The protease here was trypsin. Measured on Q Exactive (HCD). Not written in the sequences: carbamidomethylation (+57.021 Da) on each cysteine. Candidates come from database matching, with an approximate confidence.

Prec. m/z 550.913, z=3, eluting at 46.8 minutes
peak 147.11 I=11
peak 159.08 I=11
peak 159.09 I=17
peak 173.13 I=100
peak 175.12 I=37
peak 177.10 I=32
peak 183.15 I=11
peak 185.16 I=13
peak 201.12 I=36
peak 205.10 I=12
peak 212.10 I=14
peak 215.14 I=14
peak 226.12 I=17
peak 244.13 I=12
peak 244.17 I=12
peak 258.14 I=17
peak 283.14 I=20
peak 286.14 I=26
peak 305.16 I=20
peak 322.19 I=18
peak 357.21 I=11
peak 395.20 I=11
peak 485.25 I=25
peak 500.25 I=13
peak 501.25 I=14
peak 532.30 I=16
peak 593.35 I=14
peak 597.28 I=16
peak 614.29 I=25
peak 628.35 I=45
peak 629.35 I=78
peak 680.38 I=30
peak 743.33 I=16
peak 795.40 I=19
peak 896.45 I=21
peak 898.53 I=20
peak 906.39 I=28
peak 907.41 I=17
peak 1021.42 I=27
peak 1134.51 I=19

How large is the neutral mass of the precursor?
It comes to 1649.717 Da, via (m/z − 1.00728) × 3.

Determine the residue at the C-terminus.
The residue is arginine (R).

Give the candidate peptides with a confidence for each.
1. SADDKLDYEEYFR (prob. 99%)

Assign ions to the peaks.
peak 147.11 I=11 [n/a]
peak 159.08 I=11 [b2]
peak 159.09 I=17 [n/a]
peak 173.13 I=100 [n/a]
peak 175.12 I=37 [y1]
peak 177.10 I=32 [n/a]
peak 183.15 I=11 [n/a]
peak 185.16 I=13 [n/a]
peak 201.12 I=36 [n/a]
peak 205.10 I=12 [n/a]
peak 212.10 I=14 [n/a]
peak 215.14 I=14 [n/a]
peak 226.12 I=17 [n/a]
peak 244.13 I=12 [n/a]
peak 244.17 I=12 [n/a]
peak 258.14 I=17 [n/a]
peak 283.14 I=20 [n/a]
peak 286.14 I=26 [n/a]
peak 305.16 I=20 [y2-NH3]
peak 322.19 I=18 [y2]
peak 357.21 I=11 [int DKL]
peak 395.20 I=11 [n/a]
peak 485.25 I=25 [y3]
peak 500.25 I=13 [n/a]
peak 501.25 I=14 [n/a]
peak 532.30 I=16 [n/a]
peak 593.35 I=14 [n/a]
peak 597.28 I=16 [n/a]
peak 614.29 I=25 [y4]
peak 628.35 I=45 [n/a]
peak 629.35 I=78 [n/a]
peak 680.38 I=30 [n/a]
peak 743.33 I=16 [y5]
peak 795.40 I=19 [n/a]
peak 896.45 I=21 [n/a]
peak 898.53 I=20 [n/a]
peak 906.39 I=28 [y6]
peak 907.41 I=17 [n/a]
peak 1021.42 I=27 [y7]
peak 1134.51 I=19 [y8]